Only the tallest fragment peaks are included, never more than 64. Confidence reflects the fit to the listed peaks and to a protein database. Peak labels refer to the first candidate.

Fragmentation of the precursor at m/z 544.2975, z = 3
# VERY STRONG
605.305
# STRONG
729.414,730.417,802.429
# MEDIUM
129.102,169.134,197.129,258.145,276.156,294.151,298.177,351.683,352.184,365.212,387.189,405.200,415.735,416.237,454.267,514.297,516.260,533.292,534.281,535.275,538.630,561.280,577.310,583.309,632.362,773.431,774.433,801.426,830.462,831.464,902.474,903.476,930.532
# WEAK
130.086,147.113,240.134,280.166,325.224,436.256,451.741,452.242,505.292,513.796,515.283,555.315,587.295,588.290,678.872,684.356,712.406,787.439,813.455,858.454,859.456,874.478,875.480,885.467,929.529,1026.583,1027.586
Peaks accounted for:
129.102 y1-H2O
130.086 y1-NH3
147.113 y1
169.134 internal-PV-CO
197.129 internal-PV
258.145 y2-H2O
276.156 y2
280.166 internal-PVT-H2O
294.151 b5-H2O++
298.177 internal-PVT
325.224 internal-PVK
351.683 b6++
365.212 y6++
387.189 y3-H2O
405.200 y3
415.735 y7++
451.741 b8++
454.267 internal-PVKE
513.796 y9++
515.283 y4-H2O
516.260 b4-H2O
533.292 y4
577.310 a5
583.309 internal-PVKEE
587.295 b5-H2O
605.305 b5
632.362 y5
729.414 y6
773.431 a7
801.426 b7
830.462 y7
874.478 a8
902.474 b8
929.529 y8
1026.583 y9
Proposed peptide: REFTAPVTPVKEEK, 99%
Modified residues: none
Elemental formula: C73H119N19O23
Calculated monoisotopic mass: 1629.8726 Da
Precursor mass error: -1.2 ppm
Matched intensity: 64%
Cleavages seen: 9 of 13
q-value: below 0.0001
Residues the ladder does not order: R1-A5

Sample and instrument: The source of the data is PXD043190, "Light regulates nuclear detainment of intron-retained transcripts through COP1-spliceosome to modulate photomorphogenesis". Species of origin: Arabidopsis thaliana. The sample: genotype: DCS1 overexpression (YFP tag); treatment: immunoprecipitation bait DCS1 (YFP tag). Digested with trypsin. Instrument used: Orbitrap Fusion. Fragmentation used: HCD.